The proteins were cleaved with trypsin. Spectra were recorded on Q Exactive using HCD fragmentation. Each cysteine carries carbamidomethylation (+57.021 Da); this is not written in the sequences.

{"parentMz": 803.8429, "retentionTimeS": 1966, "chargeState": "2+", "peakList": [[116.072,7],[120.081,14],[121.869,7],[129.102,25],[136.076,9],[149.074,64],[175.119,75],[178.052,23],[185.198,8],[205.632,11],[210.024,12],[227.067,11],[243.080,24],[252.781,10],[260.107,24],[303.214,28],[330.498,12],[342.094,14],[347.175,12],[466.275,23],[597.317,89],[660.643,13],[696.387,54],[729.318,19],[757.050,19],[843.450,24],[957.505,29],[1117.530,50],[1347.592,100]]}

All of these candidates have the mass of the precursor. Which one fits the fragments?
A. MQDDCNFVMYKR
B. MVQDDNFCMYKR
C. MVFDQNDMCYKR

Choice A, MQDDCNFVMYKR.

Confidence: 0.99
Ions assigned:
y10 1347.59
y4 597.32
y1 175.12
y5 696.39
y8 1117.53
y7 957.51
y2 303.21
y6 843.45
b2 260.11
b2-NH3 243.08
y3 466.28
y11-H2O 2+ 729.32
imm. F 120.08
imm. Y 136.08